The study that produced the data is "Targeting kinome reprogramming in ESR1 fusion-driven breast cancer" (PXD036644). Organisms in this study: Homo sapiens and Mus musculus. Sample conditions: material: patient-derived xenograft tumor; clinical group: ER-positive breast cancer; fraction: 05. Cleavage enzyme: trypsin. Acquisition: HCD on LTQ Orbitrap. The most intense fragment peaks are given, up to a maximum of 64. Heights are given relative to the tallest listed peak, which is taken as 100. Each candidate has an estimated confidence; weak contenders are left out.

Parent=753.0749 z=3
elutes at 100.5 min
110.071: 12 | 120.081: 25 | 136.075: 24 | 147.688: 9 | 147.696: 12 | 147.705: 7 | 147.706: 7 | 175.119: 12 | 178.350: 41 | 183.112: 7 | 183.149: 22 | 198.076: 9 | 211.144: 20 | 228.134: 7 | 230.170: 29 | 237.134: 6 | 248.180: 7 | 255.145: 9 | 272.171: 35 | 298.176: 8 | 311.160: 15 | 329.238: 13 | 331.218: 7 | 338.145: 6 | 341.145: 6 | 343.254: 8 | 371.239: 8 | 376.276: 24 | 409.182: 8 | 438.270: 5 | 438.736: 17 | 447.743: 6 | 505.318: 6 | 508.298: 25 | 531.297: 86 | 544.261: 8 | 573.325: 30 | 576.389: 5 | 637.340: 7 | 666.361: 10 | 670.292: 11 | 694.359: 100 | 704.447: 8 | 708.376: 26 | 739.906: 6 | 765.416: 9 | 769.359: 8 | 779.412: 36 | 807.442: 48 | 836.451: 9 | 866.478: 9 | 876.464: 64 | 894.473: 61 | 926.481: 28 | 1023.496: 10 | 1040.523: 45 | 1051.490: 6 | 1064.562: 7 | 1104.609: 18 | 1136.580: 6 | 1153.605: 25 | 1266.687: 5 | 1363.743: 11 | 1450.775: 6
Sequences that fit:
1. (tmt)-VSDYISPLLNFAAEHVPR (99%)
Modified residues: a TMT 6/10/11-plex tag on the N-terminus; Calculated monoisotopic mass: 2256.2106 Da; Mass error: -3.4 ppm; Explained intensity: 75%; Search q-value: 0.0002; Precursor neutral mass: 2256.203 Da
Fragment matches: 110.071: Imm-H; 120.081: Imm-F; 136.075: Imm-Y; 175.119: y1; 183.149: internal-PL-CO; 211.144: internal-PL; 228.134: internal-LN; 230.170: whole tag; 237.134: internal-HV; 255.145: y2-NH3; 272.171: y2; 298.176: internal-ISP; 329.238: b1; 338.145: internal-AEH; 371.239: y3; 409.182: internal-AAEH; 438.270: internal-PLLN; 508.298: y4; 531.297: b3; 637.340: y5; 666.361: a4; 694.359: b4; 708.376: y6; 779.412: y7; 807.442: b5; 866.478: a6; 876.464: b6-H2O; 894.473: b6; 926.481: y8; 1023.496: y9-NH3; 1040.523: y9; 1104.609: b8; 1136.580: y10-NH3; 1153.605: y10; 1266.687: y11; 1363.743: y12; 1450.775: y13